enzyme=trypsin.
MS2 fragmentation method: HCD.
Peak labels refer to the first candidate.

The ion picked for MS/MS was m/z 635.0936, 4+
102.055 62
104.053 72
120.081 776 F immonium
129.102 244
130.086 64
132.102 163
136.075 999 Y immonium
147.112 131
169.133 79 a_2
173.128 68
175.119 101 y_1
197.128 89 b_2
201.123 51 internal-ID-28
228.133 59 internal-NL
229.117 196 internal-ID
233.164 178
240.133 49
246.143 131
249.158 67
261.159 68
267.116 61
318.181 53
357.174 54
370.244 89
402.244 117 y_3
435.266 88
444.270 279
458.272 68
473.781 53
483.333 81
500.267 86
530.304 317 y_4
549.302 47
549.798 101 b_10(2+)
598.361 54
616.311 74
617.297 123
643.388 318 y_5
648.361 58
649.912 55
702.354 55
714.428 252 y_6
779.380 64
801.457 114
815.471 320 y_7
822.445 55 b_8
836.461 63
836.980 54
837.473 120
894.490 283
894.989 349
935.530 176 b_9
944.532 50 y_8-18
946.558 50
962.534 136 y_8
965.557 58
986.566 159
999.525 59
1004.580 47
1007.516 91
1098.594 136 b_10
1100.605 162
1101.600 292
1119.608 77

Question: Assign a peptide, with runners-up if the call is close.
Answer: {"VPPRIDSGLYLGSGYFTAIQNLR": "near certain, 99%"}

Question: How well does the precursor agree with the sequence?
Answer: The calculated value is m/z 635.0932, and the resulting error is +0.6 ppm.

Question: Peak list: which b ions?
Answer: b2, b8, b9 and b10.

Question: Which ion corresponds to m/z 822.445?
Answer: The peak at m/z 822.445 is b_8: the first 8 residues (VPPRIDSG), charge 1+.

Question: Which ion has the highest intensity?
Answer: What appears at m/z 136.075 is Y immonium, namely the immonium ion of tyrosine.